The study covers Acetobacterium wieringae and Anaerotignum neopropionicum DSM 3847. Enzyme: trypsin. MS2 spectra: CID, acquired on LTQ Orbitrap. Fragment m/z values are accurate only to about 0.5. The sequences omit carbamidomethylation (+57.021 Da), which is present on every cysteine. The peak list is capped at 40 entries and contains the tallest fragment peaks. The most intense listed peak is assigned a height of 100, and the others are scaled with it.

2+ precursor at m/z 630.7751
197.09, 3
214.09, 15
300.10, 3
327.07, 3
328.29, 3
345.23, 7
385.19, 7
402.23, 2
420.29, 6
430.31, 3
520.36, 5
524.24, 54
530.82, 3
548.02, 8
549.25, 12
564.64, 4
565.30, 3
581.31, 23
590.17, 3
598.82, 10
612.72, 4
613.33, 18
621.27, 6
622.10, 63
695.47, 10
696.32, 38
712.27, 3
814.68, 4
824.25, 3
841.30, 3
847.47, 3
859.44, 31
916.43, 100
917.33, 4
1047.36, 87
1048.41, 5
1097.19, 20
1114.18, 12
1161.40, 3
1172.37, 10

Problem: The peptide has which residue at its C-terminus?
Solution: Lysine (K).

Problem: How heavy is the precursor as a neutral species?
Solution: 1259.536 Da, where the mass equals 2 times (m/z − 1.00728).

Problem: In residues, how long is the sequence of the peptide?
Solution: 10 residues in total.

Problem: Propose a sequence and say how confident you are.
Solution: VNMGYM[+15.9949]ECLK, 99%

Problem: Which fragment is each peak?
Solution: 420.29 (y3), 549.25 (y4), 696.32 (y5), 859.44 (y6), 430.31 (y6++), 916.43 (y7), 1047.36 (y8), 524.24 (y8++), 1161.40 (y9), 581.31 (y9++), 214.09 (b2), 345.23 (b3), 565.30 (b5), 712.27 (b6), 841.30 (b7), 197.09 (b2-NH3), 327.07 (b3-H2O), 385.19 (b4-NH3), 824.25 (b7-NH3), 622.10 (prec-H2O++), 917.33 (y7 isotope), 1048.41 (y8 isotope)

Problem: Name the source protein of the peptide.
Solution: R-phenyllactate dehydratase subunit alpha (fldB, A0A136WE19, Anaerotignum neopropionicum), residues 91 to 100.

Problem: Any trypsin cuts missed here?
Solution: None.